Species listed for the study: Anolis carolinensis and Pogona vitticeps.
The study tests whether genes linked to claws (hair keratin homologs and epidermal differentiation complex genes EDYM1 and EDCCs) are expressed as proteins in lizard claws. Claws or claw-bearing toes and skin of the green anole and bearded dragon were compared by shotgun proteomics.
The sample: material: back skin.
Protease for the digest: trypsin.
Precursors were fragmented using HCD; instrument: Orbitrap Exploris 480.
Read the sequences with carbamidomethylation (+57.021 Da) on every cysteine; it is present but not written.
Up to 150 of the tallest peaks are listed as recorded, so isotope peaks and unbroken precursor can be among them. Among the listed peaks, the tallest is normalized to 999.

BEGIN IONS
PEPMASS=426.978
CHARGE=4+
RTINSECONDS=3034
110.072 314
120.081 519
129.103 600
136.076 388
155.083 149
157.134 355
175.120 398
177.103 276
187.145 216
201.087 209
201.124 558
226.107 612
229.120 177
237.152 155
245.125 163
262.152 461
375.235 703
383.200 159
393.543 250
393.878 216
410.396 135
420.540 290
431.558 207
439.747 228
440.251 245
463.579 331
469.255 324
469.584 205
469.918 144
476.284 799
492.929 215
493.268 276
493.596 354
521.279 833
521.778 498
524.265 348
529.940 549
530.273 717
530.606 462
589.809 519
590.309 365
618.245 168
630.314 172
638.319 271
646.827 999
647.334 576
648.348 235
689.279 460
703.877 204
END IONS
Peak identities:
| m/z | ion |
|---|---|
| 175.120 | y1 |
| 237.152 | y4^2 |
| 383.200 | y6^2 |
| 439.747 | y7^2 |
| 521.279 | y8^2 |
| 589.809 | y9^2 |
| 393.543 | y9^3 |
| 646.827 | y10^2 |
| 431.558 | y10^3 |
| 469.255 | y11^3 |
| 492.929 | y12^3 |
| 229.120 | b2 |
| 638.319 | y10-NH3^2 |
| 201.124 | a2 |
| 110.072 | Imm-H |
| 136.076 | Imm-Y |
| 393.878 | y9^3 13C |
| 440.251 | y7^2 13C |
| 493.268 | y12^3 13C |
| 521.778 | y8^2 13C |
| 590.309 | y9^2 13C |
| 647.334 | y10^2 13C |
Proposed peptide: VEALNHYIYEAARR
Estimated confidence: 99%
PTMs: none; Explained intensity: 45%; Cleavages seen: 9 of 13; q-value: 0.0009; Neutral mass: 1703.883 Da